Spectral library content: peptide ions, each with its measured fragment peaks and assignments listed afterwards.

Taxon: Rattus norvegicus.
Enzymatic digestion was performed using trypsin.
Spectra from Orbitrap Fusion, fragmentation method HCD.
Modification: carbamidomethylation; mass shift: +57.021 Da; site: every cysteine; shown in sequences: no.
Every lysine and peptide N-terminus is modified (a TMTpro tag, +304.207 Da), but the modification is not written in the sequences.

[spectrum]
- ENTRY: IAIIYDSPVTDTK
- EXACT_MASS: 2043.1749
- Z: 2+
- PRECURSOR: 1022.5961
mass/charge|relative abundance|Ion
489.336|1.000|b2
418.299|0.826|b1
602.420|0.645|b3
552.368|0.452|y2
390.304|0.369|a1
305.215|0.363|tag ion
451.320|0.309|y1
715.505|0.271|b4
768.442|0.202|y4
230.170|0.187|
212.717|0.182|
1051.595|0.155|y7
964.564|0.153|y6
993.597|0.122|b6
574.426|0.117|a3
667.395|0.114|y3
212.723|0.065|
233.180|0.058|
878.566|0.055|b5
461.340|0.041|a2
301.557|0.038|
304.231|0.038|
413.203|0.036|PVTD internal
417.295|0.035|
534.357|0.035|y2-H2O
388.288|0.035|
136.076|0.035|imm. Y
1166.623|0.034|y8
1329.680|0.033|y9
1080.626|0.033|b7
248.194|0.031|
873.534|0.028|
486.804|0.027|
687.511|0.027|a4
390.290|0.027|
488.334|0.026|
747.386|0.025|
1033.587|0.025|y7-H2O
298.176|0.023|PVT internal
1244.718|0.022|
1555.851|0.022|y11
169.134|0.022|
891.458|0.021|
298.212|0.021|AII internal
185.129|0.021|AI internal
1949.169|0.021|
125.017|0.020|
896.473|0.020|
539.282|0.019|
1608.322|0.018|
1442.766|0.018|y10
348.257|0.018|
445.346|0.018|
1062.613|0.018|b7-H2O
867.510|0.018|y5
654.486|0.018|
1394.448|0.018|
138.055|0.017|
660.355|0.017|
376.250|0.017|
1493.832|0.017|
366.129|0.017|YDS internal
205.672|0.016|
171.685|0.016|
Match confidence: very strong, 99%

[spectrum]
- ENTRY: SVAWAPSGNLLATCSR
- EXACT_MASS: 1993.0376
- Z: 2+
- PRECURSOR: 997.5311
mass/charge|relative abundance|Ion
507.274|1.000|
606.342|0.927|
719.426|0.883|
562.353|0.833|b3
392.247|0.637|b1
491.315|0.433|b2
1175.586|0.423|y11
305.214|0.273|tag ion
832.510|0.228|
1246.621|0.223|y12
1833.906|0.207|
748.431|0.203|b4
230.171|0.198|
1503.730|0.194|y14
819.468|0.191|b5
933.556|0.178|
804.515|0.163|
897.484|0.159|
1838.917|0.158|
364.251|0.154|a1
451.320|0.142|
374.236|0.137|
1432.697|0.137|y13
691.432|0.137|
722.132|0.137|
356.157|0.130|PSGN internal
578.348|0.114|
473.304|0.110|b2-H2O
175.119|0.108|y1
1837.913|0.100|
233.181|0.097|
722.096|0.093|
322.241|0.087|
285.156|0.083|GNL internal
1821.905|0.080|
1832.899|0.072|
248.194|0.071|
464.324|0.071|
516.225|0.068|
388.288|0.067|
469.242|0.065|PSGNL internal
690.410|0.064|
594.266|0.062|y5
934.474|0.061|y8
1416.093|0.061|
707.352|0.061|y6
405.154|0.058|y3-NH3
653.463|0.058|
1776.154|0.058|
617.188|0.057|
493.264|0.057|
189.033|0.056|
905.518|0.056|
422.720|0.056|
1972.627|0.055|
607.099|0.055|
120.556|0.054|
336.033|0.054|
506.271|0.053|
146.270|0.052|
620.807|0.052|
186.082|0.052|
658.741|0.051|
574.280|0.051|
Match confidence: very strong, 99%